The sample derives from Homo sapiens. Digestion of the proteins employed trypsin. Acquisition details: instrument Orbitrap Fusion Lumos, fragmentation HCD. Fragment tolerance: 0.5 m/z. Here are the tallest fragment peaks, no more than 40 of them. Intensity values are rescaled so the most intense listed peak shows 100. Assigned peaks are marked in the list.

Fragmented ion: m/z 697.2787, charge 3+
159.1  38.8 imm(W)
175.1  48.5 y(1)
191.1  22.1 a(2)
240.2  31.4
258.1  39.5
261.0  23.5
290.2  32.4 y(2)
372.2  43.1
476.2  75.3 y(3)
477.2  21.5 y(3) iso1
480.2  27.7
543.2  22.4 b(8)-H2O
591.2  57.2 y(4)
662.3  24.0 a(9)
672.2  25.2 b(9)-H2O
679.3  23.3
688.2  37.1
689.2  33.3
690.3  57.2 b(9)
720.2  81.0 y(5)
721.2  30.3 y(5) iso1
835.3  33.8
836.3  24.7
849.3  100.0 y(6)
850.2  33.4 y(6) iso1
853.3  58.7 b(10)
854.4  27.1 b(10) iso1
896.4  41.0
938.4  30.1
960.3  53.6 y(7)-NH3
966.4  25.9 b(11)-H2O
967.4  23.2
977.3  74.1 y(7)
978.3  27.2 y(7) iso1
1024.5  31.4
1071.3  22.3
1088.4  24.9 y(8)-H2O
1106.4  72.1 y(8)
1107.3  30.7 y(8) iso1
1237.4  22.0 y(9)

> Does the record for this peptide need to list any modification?
None.

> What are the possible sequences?
FAGGGGGGEYMEQEEDWDR
Certainty: 99%

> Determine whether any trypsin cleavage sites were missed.
None present.

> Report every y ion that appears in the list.
y1, y2, y3, y4, y5, y6, y7, y8 and y9.

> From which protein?
Alpha-actinin-3 (ACTN3, Q08043), residues 17 to 35.

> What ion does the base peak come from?
mz=849.3; ion=y(6); description=the last 6 residues (EEDWDR), charge 1+